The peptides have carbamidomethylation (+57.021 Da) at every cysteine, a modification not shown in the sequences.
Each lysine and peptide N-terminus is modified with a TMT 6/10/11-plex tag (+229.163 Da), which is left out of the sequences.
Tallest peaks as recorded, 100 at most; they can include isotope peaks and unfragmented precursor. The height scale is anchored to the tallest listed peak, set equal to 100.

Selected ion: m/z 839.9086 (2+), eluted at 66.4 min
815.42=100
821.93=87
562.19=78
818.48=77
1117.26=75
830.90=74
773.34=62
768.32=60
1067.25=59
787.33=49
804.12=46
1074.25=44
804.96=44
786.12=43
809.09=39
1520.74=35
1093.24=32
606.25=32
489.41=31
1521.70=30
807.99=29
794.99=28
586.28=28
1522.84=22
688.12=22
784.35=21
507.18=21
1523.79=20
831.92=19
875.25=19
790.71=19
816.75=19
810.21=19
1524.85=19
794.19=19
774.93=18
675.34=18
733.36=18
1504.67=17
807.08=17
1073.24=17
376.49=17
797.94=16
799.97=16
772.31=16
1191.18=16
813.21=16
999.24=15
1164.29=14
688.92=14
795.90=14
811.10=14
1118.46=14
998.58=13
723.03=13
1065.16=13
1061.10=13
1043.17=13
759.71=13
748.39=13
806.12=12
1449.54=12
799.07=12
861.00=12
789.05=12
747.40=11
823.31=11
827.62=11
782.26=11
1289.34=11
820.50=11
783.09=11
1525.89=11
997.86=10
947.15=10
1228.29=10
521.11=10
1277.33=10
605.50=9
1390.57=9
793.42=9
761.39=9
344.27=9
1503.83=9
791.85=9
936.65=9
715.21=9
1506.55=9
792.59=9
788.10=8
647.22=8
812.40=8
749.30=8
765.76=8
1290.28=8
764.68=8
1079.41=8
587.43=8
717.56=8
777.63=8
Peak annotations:
586.28: y5
715.21: y6
875.25: y7
1117.26: y9
1289.34: y11
562.19: b3
675.34: b4
804.12: b5
1093.24: b7
1164.29: b8
1277.33: b9
1390.57: b10
1504.67: b11
786.12: b5-H2O
647.22: a4
830.90: precursor-H2O^2
587.43: y5 isotope
1290.28: y11 isotope
Match: CGDLECEALINR
How sure: high
Bond coverage: 10 of 11; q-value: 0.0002; Source protein: Melanoma inhibitory activity protein 2 (MIA2, Q96PC5); Taxon: Homo sapiens; Observed mass: 1677.803 Da

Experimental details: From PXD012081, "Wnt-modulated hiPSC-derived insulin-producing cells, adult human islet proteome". The sample derives from Homo sapiens. The sample: run type: fraction series; material: hiPSC-derived pancreatic endocrine cells and adult pancreatic islets (mixed in TMT pool); extract: basic pH reversed-phase peptide fraction. Digestion of the proteins employed trypsin. Acquisition details: instrument Orbitrap Fusion, fragmentation CID. Expect fragment mass errors of up to 0.5 m/z.